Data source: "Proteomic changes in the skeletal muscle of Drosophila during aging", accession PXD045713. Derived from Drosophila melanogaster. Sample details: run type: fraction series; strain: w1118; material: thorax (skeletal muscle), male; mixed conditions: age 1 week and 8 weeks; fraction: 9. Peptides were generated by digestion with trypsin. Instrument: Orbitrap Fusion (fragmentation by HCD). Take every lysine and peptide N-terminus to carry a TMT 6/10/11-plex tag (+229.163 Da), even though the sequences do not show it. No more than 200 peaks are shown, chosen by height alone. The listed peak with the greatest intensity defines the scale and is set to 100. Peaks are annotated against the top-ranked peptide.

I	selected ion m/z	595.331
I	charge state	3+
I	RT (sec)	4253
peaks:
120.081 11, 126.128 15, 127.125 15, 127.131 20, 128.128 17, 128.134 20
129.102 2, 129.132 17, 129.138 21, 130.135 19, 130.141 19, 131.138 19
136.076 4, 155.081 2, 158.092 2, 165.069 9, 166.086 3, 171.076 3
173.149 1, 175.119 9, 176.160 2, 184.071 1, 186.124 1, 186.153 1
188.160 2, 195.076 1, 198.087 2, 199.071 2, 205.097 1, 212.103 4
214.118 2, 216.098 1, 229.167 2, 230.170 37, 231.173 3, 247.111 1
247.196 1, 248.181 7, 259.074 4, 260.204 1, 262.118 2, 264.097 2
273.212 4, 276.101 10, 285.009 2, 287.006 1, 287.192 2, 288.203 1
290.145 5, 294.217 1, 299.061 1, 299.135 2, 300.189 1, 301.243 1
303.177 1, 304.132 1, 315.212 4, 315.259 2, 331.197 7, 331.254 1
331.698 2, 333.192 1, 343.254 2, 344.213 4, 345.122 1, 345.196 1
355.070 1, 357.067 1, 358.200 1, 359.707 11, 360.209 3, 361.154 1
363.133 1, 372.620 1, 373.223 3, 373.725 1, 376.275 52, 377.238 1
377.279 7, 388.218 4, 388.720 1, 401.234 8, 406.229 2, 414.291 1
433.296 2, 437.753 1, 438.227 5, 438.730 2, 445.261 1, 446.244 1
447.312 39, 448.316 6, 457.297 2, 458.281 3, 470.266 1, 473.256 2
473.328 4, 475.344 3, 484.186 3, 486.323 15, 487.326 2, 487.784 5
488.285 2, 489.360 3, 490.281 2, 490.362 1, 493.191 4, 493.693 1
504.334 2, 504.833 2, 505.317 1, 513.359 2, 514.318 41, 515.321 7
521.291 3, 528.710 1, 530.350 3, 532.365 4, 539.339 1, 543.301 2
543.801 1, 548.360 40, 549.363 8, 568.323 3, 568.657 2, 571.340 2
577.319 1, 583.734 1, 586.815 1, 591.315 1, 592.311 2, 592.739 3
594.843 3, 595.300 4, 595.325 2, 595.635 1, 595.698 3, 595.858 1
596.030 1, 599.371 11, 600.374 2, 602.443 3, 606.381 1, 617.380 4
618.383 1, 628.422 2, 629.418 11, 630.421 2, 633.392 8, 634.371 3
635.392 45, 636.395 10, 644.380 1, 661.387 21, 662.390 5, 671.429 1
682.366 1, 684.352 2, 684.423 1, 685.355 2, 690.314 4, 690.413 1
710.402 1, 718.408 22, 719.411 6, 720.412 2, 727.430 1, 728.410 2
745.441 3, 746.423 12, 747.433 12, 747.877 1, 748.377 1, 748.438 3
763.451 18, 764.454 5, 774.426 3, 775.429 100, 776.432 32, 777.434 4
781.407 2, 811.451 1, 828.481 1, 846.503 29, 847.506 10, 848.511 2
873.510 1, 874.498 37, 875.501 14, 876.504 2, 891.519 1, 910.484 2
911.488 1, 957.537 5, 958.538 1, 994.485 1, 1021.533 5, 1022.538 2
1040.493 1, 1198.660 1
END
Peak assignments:
- 376.275: y1+
- 447.312: y2+
- 548.360: y3+
- 635.392: y4+
- 763.451: y5+
- 910.484: y6+
- 287.192: b1+
- 344.213: b2+
- 401.234: b3+
- 514.318: b4+
- 661.387: b5+
- 718.408: b6+
- 775.429: b7+
- 874.498: b8+
- 1021.533: b9+
- 530.350: y3-H2O+
- 617.380: y4-H2O+
- 745.441: y5-H2O+
- 746.423: y5-NH3+
- 373.223: y5-H2O++
- 957.537: b9-CH4SO+
- 486.323: a4+
- 633.392: a5+
- 690.413: a6+
- 747.433: a7+
- 846.503: a8+
- 198.087: internal QS-H2O
- 205.097: internal FG
- 214.118: internal GGV
- 216.098: internal QS
- 247.111: internal VM(+15.99)
- 262.118: internal FGG
- 276.101: internal M(+15.99)Q
- 304.132: internal GVM(+15.99)
- 345.122: internal M(+15.99)QS-H2O
- 361.154: internal GGVM(+15.99)
- 363.133: internal M(+15.99)QS
- 120.081: imm F
- 230.170: whole tag
- 126.128: reporter
- 127.125: reporter
- 127.131: reporter
- 128.128: reporter
- 128.134: reporter
- 129.132: reporter
- 129.138: reporter
- 130.135: reporter
- 130.141: reporter
- 131.138: reporter
- 231.173: whole tag isotope
- 373.725: y5-H2O++ isotope
- 377.279: y1+ isotope
- 448.316: y2+ isotope
- 487.326: a4+ isotope
- 515.321: b4+ isotope
- 549.363: y3+ isotope
- 618.383: y4-H2O+ isotope
- 636.395: y4+ isotope
- 662.390: b5+ isotope
- 719.411: b6+ isotope
- 720.412: b6+ 2nd isotope
- 748.438: a7+ isotope
- 764.454: y5+ isotope
- 776.432: b7+ isotope
- 777.434: b7+ 2nd isotope
- 847.506: a8+ isotope
- 848.511: a8+ 2nd isotope
- 875.501: b8+ isotope
- 876.504: b8+ 2nd isotope
- 911.488: y6+ isotope
- 958.538: b9-CH4SO+ isotope
- 1022.538: b9+ isotope
Ranked matches:
1) GGGLFGGVM(+15.99)QSTAK: confident
Calculated monoisotopic mass: 1782.9704 Da | Bonds covered: 13 of 13 | Species: Drosophila melanogaster | Precursor neutral mass: 1782.971 Da | Stretches of unproven order: none